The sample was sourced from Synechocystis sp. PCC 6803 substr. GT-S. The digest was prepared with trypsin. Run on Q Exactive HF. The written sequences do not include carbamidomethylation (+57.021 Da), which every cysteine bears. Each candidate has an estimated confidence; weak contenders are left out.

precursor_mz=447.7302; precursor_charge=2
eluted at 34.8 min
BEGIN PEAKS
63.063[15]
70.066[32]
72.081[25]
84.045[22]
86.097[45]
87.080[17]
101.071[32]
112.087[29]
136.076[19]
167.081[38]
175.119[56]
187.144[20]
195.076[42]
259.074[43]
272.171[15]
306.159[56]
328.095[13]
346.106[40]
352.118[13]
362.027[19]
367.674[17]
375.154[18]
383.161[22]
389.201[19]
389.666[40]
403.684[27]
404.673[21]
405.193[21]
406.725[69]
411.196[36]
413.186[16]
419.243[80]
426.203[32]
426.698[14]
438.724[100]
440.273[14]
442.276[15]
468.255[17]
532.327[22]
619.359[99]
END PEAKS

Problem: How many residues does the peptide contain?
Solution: 7 amino acid residues.

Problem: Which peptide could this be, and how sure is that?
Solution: QM(ox)SLLMR [near certain, 99%]

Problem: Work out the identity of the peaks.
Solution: 175.119 = y1, 306.159 = y2, 419.243 = y3, 532.327 = y4, 619.359 = y5, 259.074 = b2-NH3, 346.106 = b3-NH3, 101.071 = a1, 438.724 = precursor-H2O 2+, 84.045 = Imm-Q-NH3, 86.097 = Imm-L/I, 112.087 = Imm-R-NH3